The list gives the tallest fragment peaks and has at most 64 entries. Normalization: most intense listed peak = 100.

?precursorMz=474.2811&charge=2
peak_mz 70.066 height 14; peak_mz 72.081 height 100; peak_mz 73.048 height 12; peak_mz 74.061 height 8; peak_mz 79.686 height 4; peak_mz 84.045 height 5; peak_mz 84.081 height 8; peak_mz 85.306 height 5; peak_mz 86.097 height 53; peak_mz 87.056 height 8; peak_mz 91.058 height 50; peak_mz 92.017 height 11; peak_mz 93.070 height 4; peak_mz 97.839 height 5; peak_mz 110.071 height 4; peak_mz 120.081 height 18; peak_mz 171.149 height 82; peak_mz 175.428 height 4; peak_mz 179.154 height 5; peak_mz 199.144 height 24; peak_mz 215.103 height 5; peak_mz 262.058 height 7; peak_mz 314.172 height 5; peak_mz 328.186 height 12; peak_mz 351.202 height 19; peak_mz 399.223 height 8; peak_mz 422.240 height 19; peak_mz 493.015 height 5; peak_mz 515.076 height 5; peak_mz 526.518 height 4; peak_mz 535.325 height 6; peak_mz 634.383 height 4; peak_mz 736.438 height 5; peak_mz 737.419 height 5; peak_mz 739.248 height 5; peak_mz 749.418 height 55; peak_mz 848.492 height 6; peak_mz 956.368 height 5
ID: VVDVLAFGK
Assignment confidence: 99%
Mods: none | Calculated mass: 946.5488 Da | Mass error: -1.2 ppm | Cleavages seen: 6 of 8 | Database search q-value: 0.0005 | Neutral mass: 946.548 Da
Peaks accounted for: 72.081 Imm-V, 84.081 Imm-K-NH3, 86.097 Imm-L/I, 120.081 Imm-F, 171.149 a2, 199.144 b2, 215.103 internal VD, 314.172 b3, 328.186 internal DVL, 351.202 y3, 399.223 internal DVLA, 422.240 y4, 535.325 y5, 749.418 y7, 848.492 y8

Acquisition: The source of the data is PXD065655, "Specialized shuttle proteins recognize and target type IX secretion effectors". Species: Flavobacterium johnsoniae. Sample conditions: strain: CJ1827 (streptomycin-resistant derivative of ATCC 17061); material: cell lysate; medium: Casitone Yeast Extract (CYE); extract: anti-GFP co-immunoprecipitation after DSSO cross-linking. The digest was prepared with trypsin. Instrument | Q Exactive Plus. These are deconvoluted peaks, so an ion of higher charge, the precursor included, can appear at its 1+ m/z.